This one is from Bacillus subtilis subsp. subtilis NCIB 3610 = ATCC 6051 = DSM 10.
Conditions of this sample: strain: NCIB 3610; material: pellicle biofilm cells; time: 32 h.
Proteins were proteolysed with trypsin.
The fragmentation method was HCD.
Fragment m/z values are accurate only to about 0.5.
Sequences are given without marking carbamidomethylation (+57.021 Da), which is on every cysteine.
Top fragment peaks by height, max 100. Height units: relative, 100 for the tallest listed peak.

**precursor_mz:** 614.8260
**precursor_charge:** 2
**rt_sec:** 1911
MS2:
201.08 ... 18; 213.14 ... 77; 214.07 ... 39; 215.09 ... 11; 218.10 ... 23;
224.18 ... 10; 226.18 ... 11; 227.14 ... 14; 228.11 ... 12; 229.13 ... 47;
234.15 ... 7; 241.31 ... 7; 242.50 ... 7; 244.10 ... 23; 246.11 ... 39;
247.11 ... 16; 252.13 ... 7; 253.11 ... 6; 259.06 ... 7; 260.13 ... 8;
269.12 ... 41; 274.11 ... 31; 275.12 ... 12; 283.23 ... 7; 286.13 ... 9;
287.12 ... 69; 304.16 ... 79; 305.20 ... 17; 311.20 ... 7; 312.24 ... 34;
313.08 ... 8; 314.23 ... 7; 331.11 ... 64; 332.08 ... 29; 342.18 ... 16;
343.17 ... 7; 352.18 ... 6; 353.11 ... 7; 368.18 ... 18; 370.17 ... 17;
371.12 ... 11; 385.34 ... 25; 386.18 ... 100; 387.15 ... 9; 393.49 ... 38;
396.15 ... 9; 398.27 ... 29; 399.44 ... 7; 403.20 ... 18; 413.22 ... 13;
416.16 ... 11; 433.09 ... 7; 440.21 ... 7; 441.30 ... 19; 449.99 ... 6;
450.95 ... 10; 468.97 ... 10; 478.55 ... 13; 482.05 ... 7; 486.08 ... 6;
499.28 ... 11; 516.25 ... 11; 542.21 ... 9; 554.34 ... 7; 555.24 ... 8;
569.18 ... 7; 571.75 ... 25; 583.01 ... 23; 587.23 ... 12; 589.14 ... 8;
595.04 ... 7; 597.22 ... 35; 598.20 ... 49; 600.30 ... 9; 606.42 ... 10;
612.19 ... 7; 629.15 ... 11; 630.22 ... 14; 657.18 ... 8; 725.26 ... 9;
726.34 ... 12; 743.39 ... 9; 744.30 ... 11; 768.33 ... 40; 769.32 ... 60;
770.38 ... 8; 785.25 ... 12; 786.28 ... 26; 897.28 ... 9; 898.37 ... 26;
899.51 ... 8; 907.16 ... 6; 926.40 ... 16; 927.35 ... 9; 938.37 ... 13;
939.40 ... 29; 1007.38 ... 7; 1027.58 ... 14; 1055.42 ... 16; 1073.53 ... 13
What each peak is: y2 +ER at 304.16, y3 +E at 433.09, y4 +R at 589.14, y6 +PV at 785.25, y6^2+ at 393.49, y7 +I at 898.37, y7^2+ at 449.99, y8^2+ +G at 478.55, b2 +SW at 274.11, b3 +G at 331.11, y2-H2O at 286.13, a2 at 246.11, a4 or y3-NH3 at 416.16, y7 isotope at 899.51
Sequence: SWGIPVREER (0.98)
PTMs: none
Theoretical neutral mass: 1227.6360 Da
Mass error: +1.2 ppm
Explained intensity: 19%
Bonds covered: 6 of 9
Protein match: Branched-chain-amino-acid transaminase 1 (ilvE, O31461)
Species: Bacillus subtilis
Observed mass: 1227.637 Da